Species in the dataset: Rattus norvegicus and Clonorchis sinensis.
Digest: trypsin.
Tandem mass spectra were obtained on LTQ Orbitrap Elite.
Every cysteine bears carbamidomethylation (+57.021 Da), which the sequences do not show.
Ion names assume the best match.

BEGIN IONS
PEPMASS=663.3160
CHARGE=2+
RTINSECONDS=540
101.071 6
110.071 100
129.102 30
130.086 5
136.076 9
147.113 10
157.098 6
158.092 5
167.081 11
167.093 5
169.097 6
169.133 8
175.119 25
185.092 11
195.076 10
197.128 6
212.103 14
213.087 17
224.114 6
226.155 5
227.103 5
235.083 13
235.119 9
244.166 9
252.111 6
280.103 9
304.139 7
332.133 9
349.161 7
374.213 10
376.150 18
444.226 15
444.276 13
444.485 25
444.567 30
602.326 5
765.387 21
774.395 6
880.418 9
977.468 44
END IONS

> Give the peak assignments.
- y1 +R, 175.119
- y3 +AQ, 374.213
- y5 +VE, 602.326
- y6 +Y, 765.387
- y7 +D, 880.418
- y8 +P, 977.468
- b2 +PN, 212.103
- b3 +H, 349.161
- y1-17, 158.092
- b2-17, 195.076
- b3-17, 332.133
- internal-PD-28, 185.092
- internal-PD, 213.087
- internal-NH-28, 224.114
- internal-HP, 235.119
- internal-NH, 252.111
- internal-PDY, 376.150
- imm Q, 101.071
- imm H, 110.071
- imm Y, 136.076

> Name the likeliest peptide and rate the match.
* PNHPDYVEAQR - 0.99

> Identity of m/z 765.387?
The peak at m/z 765.387 comes from y6, that is, the last 6 residues (YVEAQR), charge 1+.